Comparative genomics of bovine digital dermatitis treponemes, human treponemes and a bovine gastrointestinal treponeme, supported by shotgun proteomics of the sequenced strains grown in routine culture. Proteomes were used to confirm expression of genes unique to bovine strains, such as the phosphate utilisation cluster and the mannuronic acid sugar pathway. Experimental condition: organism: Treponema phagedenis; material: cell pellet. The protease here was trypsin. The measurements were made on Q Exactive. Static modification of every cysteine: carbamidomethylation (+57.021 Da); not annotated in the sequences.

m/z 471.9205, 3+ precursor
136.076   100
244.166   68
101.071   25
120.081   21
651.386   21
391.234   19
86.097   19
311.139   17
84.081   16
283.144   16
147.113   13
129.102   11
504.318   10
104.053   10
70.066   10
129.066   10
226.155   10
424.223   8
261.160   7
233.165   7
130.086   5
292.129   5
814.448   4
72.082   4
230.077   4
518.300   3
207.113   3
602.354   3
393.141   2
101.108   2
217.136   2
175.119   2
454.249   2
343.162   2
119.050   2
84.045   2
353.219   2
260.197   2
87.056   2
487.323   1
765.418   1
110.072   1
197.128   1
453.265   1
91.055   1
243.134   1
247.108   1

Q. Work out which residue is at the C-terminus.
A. Lysine, K.

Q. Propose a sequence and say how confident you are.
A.
1) KLEFMYDNLLK (0.99)

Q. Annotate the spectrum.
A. E-18 immonium (84.05); K-17 immonium (84.08); L/I immonium (86.10); N immonium (87.06); a1 (101.11); M immonium (104.05); F immonium (120.08); y1-18 (129.10); y1-17 (130.09); Y immonium (136.08); y1 (147.11); int(DN) (230.08); int(LE) (243.13); y4^2 (244.17); y2 (260.20); int(DNL) (343.16); b3-18 (353.22); int(YDN) (393.14); y4 (487.32); b4 (518.30); y5 (602.35); y6 (765.42)
Looks chimeric with: GAYFLFPK [z=2] - b2 (129.07); b3 (292.13); y3 (391.23); y4 (504.32); y5 (651.39); y6 (814.45)